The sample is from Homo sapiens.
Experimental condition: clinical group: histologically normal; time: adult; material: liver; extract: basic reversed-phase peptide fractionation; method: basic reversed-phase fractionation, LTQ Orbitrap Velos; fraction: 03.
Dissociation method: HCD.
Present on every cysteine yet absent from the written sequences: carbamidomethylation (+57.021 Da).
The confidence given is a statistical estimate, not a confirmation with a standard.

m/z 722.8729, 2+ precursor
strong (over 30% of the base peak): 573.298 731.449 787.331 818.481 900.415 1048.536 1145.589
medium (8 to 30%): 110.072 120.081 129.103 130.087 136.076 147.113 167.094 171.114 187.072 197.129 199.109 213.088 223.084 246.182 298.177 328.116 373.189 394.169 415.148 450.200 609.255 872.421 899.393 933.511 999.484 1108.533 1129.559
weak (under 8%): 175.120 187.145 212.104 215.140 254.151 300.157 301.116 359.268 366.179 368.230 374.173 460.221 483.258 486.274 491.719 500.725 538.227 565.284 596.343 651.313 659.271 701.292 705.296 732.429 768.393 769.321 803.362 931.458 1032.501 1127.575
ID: ADIPN[Deamidated]DSPFQIVK, very high
Modified residues: deamidation on N5; Theoretical neutral mass: 1443.7246 Da; Intensity explained: 57%; Bond coverage: 9 of 12; Protein's organism: Homo sapiens; Precursor neutral mass: 1443.731 Da
Fragment annotation:
ion	m/z
y1	147.113
y2	246.182
y3	359.268
y6	731.449
y7	818.481
y8	933.511
y9	1048.536
y10	1145.589
y10++	573.298
b2	187.072
b3	300.157
y1-H2O	129.103
y1-NH3	130.087
y10-H2O	1127.575
b6-H2O	609.255
PN[Deamidated] internal	213.088
PN[Deamidated]D internal	328.116
PFQ internal	373.189
PN[Deamidated]DS internal	415.148
SPFQ internal	460.221
PFQI internal	486.274
PN[Deamidated]DSPF internal	659.271
imm(F)	120.081